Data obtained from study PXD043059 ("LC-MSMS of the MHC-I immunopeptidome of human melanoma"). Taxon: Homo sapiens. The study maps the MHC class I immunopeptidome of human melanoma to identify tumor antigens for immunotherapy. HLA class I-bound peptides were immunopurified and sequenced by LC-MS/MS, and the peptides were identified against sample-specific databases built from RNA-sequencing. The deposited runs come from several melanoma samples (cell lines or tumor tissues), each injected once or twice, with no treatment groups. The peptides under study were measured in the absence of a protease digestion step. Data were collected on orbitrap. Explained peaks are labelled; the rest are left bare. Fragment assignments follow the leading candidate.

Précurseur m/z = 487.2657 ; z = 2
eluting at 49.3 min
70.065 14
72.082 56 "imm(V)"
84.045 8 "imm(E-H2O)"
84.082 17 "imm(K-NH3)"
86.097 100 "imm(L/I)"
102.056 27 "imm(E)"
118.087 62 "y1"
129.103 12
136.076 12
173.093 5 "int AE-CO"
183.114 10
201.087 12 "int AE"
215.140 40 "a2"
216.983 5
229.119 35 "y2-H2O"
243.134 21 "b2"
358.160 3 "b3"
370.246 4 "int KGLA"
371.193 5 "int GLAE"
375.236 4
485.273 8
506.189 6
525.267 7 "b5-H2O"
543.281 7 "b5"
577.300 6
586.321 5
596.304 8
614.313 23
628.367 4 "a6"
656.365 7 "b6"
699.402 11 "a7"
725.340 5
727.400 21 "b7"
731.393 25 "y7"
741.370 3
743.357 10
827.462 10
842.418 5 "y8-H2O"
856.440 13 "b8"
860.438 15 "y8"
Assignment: LEDKGLAEV - almost certain, 99%
Modified residues: none
Molecular formula: C42H72N10O16
Calculated monoisotopic mass: 972.5128 Da
Precursor mass error: +4.2 ppm
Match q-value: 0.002
Protein match: Retinoid-inducible serine carboxypeptidase (SCPEP1, Q9HB40)
Position in protein: 222-230
Taxon: Homo sapiens
Order not shown by the fragments: K4-G5